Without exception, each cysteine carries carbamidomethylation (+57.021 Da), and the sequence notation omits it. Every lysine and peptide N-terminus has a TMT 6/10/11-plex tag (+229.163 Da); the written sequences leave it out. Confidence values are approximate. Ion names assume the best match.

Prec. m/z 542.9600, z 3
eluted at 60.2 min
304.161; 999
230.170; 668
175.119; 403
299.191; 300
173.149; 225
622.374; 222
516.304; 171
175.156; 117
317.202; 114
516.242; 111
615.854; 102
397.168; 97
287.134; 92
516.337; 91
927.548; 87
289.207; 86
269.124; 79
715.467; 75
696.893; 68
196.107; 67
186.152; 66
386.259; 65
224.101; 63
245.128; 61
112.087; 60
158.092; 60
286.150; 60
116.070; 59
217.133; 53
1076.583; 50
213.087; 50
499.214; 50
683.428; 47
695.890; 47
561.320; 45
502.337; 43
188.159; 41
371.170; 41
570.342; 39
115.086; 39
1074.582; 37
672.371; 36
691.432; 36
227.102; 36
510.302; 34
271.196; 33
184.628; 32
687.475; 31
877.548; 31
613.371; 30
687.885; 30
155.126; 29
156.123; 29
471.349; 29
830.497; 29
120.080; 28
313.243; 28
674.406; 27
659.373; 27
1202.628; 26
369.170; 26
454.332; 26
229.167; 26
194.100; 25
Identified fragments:
- y1, 175.12
- y2, 304.16
- y4, 516.24
- y8 2+, 615.85
- b1, 397.17
- y1-NH3, 158.09
- y2-H2O, 286.15
- y2-NH3, 287.13
- y4-NH3, 499.21
- b7-H3PO4 2+, 613.37
- a1, 369.17
- precursor-H3PO4 3+, 510.30
- int KPD, 570.34
- int LKPD, 683.43
- int PFLK, 715.47
- int PFLKPD, 927.55
- immonium R-NH3, 112.09
- immonium F, 120.08
- tag ion, 230.17
Likeliest peptide: S[+79.9663]PFLKPDER (99%)
PTMs: phosphorylation on S1 | Monoisotopic mass: 1625.8584 Da | Precursor mass error: -0.1 ppm | Intensity explained: 52% | Backbone bonds with an ion: 4 of 8 | Protein match: Splicing factor, arginine/serine-rich 19 (SCAF1, Q9H7N4) | Position in protein: 874-882 | Species: Homo sapiens | Observed mass: 1625.858 Da

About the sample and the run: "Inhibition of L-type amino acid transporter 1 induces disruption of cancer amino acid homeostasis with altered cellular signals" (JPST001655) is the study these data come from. The sample derives from Homo sapiens. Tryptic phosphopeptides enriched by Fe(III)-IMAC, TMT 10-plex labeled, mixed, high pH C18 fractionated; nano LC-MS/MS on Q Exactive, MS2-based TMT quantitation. Experimental condition: material: biliary tract cancer cells; strain: KKU-100; time: 15 min; extract: Fe(III)-IMAC phosphopeptide enrichment. The proteins underwent trypsin digestion. Instrument | Q Exactive.